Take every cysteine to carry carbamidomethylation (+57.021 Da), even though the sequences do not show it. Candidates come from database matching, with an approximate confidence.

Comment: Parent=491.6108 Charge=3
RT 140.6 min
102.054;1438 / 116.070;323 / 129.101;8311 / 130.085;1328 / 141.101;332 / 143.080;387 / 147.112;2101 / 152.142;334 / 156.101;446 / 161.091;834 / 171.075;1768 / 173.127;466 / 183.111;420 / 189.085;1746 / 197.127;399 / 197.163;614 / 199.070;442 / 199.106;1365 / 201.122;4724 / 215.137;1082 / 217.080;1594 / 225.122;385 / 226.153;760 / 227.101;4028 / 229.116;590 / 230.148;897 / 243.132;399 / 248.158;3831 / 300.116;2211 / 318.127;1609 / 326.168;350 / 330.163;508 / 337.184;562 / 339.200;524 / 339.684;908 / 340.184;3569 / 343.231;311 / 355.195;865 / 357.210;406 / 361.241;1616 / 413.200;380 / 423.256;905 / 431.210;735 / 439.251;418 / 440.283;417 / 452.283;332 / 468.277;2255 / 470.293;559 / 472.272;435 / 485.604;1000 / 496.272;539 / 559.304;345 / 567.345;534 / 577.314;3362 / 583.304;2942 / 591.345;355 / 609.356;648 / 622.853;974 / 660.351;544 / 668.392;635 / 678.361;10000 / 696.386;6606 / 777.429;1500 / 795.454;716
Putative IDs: {"DIKPELVTSELTK": "99%"}
Modified residues: none
Bonds covered: 9 of 12
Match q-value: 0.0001
Observed mass: 1471.811 Da
Identified fragments: 102.05 = imm(E) | 116.07 = y2-NH3++ | 129.10 = y1-H2O | 130.09 = y1-NH3 | 147.11 = y1 | 161.09 = internal TS-CO | 171.08 = internal TS-H2O | 189.09 = internal TS | 197.13 = internal LT-H2O | 199.07 = internal SE-H2O | 199.11 = internal PE-CO | 201.12 = a2 | 215.14 = internal LT | 217.08 = internal SE | 225.12 = internal EL-H2O | 226.15 = internal KP | 227.10 = internal PE | 229.12 = b2 | 230.15 = y2-H2O | 243.13 = internal EL | 248.16 = y2 | 300.12 = internal TSE-H2O | 318.13 = internal TSE | 330.16 = internal SEL | 337.18 = internal KPE-H2O | 339.20 = b3-H2O | 339.68 = y6++ | 340.18 = b3-NH3 | 343.23 = y3-H2O | 355.20 = internal KPE | 357.21 = b3 | 361.24 = y3 | 431.21 = internal TSEL | 439.25 = internal PELV | 468.28 = internal IKPE | 472.27 = y4-H2O | 485.60 = precursor-H2O+++ | 559.30 = y5-H2O | 577.31 = y5 | 583.30 = b5 | 622.85 = y11++ | 660.35 = y6-H2O | 668.39 = a6 | 678.36 = y6 | 696.39 = b6 | 777.43 = y7 | 795.45 = b7

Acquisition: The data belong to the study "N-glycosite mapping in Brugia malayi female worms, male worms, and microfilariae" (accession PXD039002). The sample was obtained from Brugia malayi. Experimental condition: material: whole worms; time: adult male; treatment: PNGase F deglycosylation in 18O water; extract: total tryptic peptides (no enrichment). Cleavage enzyme: trypsin. Tandem mass spectra were obtained on Q Exactive.